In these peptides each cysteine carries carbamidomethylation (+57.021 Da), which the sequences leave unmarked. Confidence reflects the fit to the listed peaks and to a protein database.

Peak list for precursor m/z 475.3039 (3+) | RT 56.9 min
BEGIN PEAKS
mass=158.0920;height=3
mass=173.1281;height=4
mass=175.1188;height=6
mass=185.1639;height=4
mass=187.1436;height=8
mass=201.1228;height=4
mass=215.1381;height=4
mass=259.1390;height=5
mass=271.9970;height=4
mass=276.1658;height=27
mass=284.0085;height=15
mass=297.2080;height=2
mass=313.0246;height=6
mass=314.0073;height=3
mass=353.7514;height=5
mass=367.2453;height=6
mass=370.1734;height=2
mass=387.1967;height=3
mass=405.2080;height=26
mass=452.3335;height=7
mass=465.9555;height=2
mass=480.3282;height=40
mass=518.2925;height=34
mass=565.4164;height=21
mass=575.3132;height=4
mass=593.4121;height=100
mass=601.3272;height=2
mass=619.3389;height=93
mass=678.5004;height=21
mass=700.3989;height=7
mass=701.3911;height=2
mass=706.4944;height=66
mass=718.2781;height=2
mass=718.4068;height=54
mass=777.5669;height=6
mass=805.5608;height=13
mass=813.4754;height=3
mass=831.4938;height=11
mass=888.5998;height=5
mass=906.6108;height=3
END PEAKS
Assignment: RPILIIVTLETR
Certainty: 99%
Mass error: -1.7 ppm | Protein: Tumor protein 63 (TP63, Q9H3D4) | Residues: 319-330 | Taxon: Homo sapiens
Peak identities: y1 (175.12) | y2 (276.17) | y3 (405.21) | y4 (518.29) | y5 (619.34) | y6 (718.41) | y7 (831.49) | b3 (367.25) | b4 (480.33) | b5 (593.41) | b5(2+) (297.21) | b6 (706.49) | b6(2+) (353.75) | b7 (805.56) | b8 (906.61) | y1-NH3 (158.09) | y2-NH3 (259.14) | y3-H2O (387.20) | y5-H2O (601.33) | y6-H2O (700.40) | y7-H2O (813.48) | b8-H2O (888.60) | a4 (452.33) | a5 (565.42) | a6 (678.50) | a7 (777.57) | VT-CO internal (173.13) | TL-CO internal (187.14) | VT internal (201.12) | TL internal (215.14)

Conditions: In terms of species, the sample is from Homo sapiens. For digestion, trypsin was used. MS2 fragmentation method: HCD.